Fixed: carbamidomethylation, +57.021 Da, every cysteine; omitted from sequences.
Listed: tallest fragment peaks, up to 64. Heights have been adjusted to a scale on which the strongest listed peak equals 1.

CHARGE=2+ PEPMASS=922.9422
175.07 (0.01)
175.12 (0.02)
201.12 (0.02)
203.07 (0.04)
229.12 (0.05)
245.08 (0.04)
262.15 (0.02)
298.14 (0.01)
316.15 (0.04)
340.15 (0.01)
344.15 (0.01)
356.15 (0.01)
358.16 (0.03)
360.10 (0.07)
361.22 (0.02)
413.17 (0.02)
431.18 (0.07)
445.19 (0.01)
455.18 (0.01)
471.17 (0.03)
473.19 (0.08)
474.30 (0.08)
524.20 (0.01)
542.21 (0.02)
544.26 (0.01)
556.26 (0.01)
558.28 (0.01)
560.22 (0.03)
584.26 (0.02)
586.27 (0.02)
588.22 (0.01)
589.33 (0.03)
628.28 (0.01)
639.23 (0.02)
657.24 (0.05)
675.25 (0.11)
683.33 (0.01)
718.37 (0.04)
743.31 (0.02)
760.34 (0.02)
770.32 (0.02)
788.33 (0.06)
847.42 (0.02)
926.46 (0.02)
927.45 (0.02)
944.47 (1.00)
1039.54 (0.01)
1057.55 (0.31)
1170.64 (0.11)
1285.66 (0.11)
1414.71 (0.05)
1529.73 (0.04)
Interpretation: unassigned

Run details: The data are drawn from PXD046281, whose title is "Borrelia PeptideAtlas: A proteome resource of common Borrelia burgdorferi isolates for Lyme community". Sampled organism(s): Borreliella burgdorferi. Conditions of this sample: run type: fraction series; strain: B31-5A4; extract: total proteome, high pH reversed-phase fractionation; fraction: fraction 8.